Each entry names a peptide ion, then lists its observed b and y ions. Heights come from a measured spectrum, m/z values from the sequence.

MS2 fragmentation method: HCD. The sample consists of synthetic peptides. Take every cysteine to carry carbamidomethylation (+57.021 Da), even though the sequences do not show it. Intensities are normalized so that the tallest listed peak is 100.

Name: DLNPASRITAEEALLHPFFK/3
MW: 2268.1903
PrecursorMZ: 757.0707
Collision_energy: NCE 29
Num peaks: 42
147.113 8 y1
229.118 31 b2
294.181 7 y2
338.184 3 y5^2
343.161 15 b3
394.726 3 y6^2
440.214 1 b4
441.250 4 y3
451.268 4 y7^2
484.762 2 b9^2
486.787 5 y8^2
520.280 3 b10^2
538.302 39 y4
551.308 3 y9^2
584.801 4 b11^2
615.830 2 y10^2
649.323 9 b12^2
651.348 1 y11^2
675.361 21 y5
684.841 10 b13^2
741.383 3 b14^2
754.384 1 b7
788.445 16 y6
836.464 2 y14^2
866.455 7 b16^2
867.468 3 b8
879.981 6 y15^2
901.529 10 y7
915.499 6 y16^2
964.025 100 y17^2
968.516 3 b9
972.567 9 y8
988.515 3 b18^2
1021.047 26 y18^2
1039.553 3 b10
1062.050 3 b19^2
1101.609 5 y9
1168.596 3 b11
1230.652 1 y10
1297.638 1 b12
1301.689 2 y11
1368.675 3 b13

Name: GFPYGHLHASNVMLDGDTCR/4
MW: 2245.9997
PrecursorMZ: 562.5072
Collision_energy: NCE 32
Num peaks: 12
175.119 12 y1
205.097 14 b2
335.150 6 y2
436.197 47 y3
551.224 15 y4
591.278 50 b11^2
608.246 71 y5
640.812 59 b12^2
706.332 13 b13^2
723.273 100 y6
836.357 70 y7
967.397 8 y8

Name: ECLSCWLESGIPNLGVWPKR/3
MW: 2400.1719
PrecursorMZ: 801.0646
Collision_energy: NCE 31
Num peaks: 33
175.119 8 y1
290.081 18 b2
293.677 1 y4^2
371.722 2 y6^2
400.267 17 y3
403.165 4 b3
428.264 2 y7^2
485.285 2 y8^2
490.197 2 b4
533.811 51 y9^2
586.346 18 y4
590.353 1 y10^2
618.864 2 y11^2
662.380 3 y12^2
685.414 3 y5
726.902 6 y13^2
742.436 23 y6
783.444 8 y14^2
836.307 3 b6
855.520 9 y7
876.483 7 y15^2
949.391 2 b7
956.499 6 y16^2
969.563 8 y8
1000.015 8 y17^2
1056.557 4 y18^2
1066.616 100 y9
1179.700 2 y10
1222.487 2 b10
1236.721 8 y11
1323.753 10 y12
1452.796 7 y13
1565.880 4 y14

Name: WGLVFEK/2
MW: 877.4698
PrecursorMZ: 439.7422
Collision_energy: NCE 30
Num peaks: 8
147.113 42 y1
244.108 15 b2
276.155 20 y2
357.192 4 b3
423.224 45 y3
522.292 32 y4
635.376 30 y5
692.398 100 y6

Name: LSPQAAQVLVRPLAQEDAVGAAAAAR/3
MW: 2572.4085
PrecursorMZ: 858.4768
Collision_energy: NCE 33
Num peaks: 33
175.119 15 y1
201.123 9 b2
246.156 2 y2
317.193 2 y3
388.230 5 y4
426.235 4 b4
459.267 7 y5
497.272 8 b5
530.305 5 y6
568.309 5 b6
587.326 38 y7
686.394 12 y8
687.417 6 b13^2
696.367 4 b7
705.870 4 y15^2
757.432 32 y9
783.921 27 y16^2
795.436 4 b8
833.455 31 y17^2
872.458 13 y10
889.997 67 y18^2
939.531 54 y19^2
1001.501 7 y11
1003.561 61 y20^2
1022.563 3 b20^2
1039.079 77 y21^2
1074.598 100 y22^2
1138.627 19 y23^2
1163.690 2 b11
1187.153 20 y24^2
1200.597 4 y13
1230.670 2 y25^2
1410.734 12 y15

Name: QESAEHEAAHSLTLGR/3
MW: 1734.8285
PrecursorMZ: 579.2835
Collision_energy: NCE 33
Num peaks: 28
175.119 12 y1
232.140 7 y2
258.108 11 b2
345.140 3 b3
345.224 10 y3
392.227 33 y7^2
427.746 6 y8^2
446.272 41 y4
463.264 10 y9^2
527.786 13 y10^2
545.220 1 b5
545.731 2 b10^2
559.356 40 y5
589.247 1 b11^2
596.315 40 y11^2
646.388 100 y6
660.836 13 y12^2
696.355 9 y13^2
739.871 41 y14^2
783.447 26 y7
804.392 8 y15^2
811.322 1 b7
854.484 16 y8
882.359 1 b8
925.521 19 y9
953.396 2 b9
1054.564 11 y10
1191.623 2 y11

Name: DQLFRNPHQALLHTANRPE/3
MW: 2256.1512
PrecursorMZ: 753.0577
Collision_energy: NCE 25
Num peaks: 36
148.060 12 y1
244.093 23 b2
245.113 36 y2
357.177 5 b3
387.698 5 b6^2
412.704 34 y7^2
469.246 13 y8^2
504.754 12 b8^2
515.257 7 y4
525.788 10 y9^2
561.307 7 y10^2
568.783 47 b9^2
586.294 20 y5
604.302 85 b10^2
625.336 22 y11^2
660.346 7 b5
660.844 100 b11^2
687.342 56 y6
717.386 72 b12^2
742.392 11 y13^2
774.389 12 b6
785.916 37 b13^2
824.401 94 y7
836.439 14 b14^2
871.958 6 b15^2
877.464 4 y15^2
928.979 6 b16^2
937.485 32 y8
950.998 6 y16^2
1007.030 6 b17^2
1007.540 14 y17^2
1008.501 19 b8
1050.569 16 y9
1121.606 17 y10
1249.665 6 y11
1433.765 4 b12

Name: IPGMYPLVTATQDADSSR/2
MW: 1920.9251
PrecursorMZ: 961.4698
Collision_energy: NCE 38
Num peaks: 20
175.119 18 y1
211.144 34 b2
262.151 3 y2
268.166 34 b3
349.183 68 y3
399.206 19 b4
464.210 6 y4
535.247 56 y5
562.269 6 b5
650.274 8 y6
659.322 8 b6
778.333 10 y7
879.380 14 y8
950.417 22 y9
1051.465 60 y10
1150.533 32 y11
1263.618 16 y12
1360.670 100 y13
1523.734 12 y14
1711.796 3 y16

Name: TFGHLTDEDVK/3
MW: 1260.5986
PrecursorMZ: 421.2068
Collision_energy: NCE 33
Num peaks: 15
147.113 77 y1
222.106 2 b4^2
246.181 100 y2
249.123 7 b2
361.208 12 y3
443.204 9 b4
478.738 32 y8^2
490.251 17 y4
507.249 33 y9^2
556.288 8 b5
580.783 22 y10^2
605.278 12 y5
706.325 33 y6
772.362 5 b7
819.409 39 y7

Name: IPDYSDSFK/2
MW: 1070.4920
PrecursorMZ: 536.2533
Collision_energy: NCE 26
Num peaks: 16
147.113 1 y1
211.144 3 b2
294.181 1 y2
326.171 1 b3
373.671 1 y6^2
381.213 3 y3
431.185 1 y7^2
479.711 100 y8^2
489.234 1 b4
496.240 1 y4
583.272 2 y5
691.293 1 b6
746.336 5 y6
778.325 1 b7
861.362 14 y7
958.415 24 y8

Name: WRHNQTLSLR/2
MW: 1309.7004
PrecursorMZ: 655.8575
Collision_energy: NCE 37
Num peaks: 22
175.119 100 y1
288.203 9 y2
343.188 45 b2
361.678 21 b5^2
375.235 12 y3
412.202 31 b6^2
468.744 6 b7^2
480.247 3 b3
484.767 43 y8^2
488.319 12 y4
512.260 14 b8^2
562.818 11 y9^2
589.367 17 y5
594.290 9 b4
717.425 23 y6
722.348 8 b5
823.396 10 b6
831.468 66 y7
936.480 11 b7
968.527 96 y8
1023.512 15 b8
1136.596 12 b9

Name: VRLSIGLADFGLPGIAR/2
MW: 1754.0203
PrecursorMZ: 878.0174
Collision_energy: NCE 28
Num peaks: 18
175.119 19 y1
246.156 3 y2
256.177 3 b2
513.314 14 y5
683.420 4 y7
810.520 4 b8
830.488 100 y8
925.547 95 b9
945.515 8 y9
1016.552 10 y10
1072.615 3 b10
1129.636 10 y11
1186.658 16 y12
1242.720 24 b12
1299.742 6 y13
1386.774 9 y14
1499.858 13 y15
1580.916 11 b16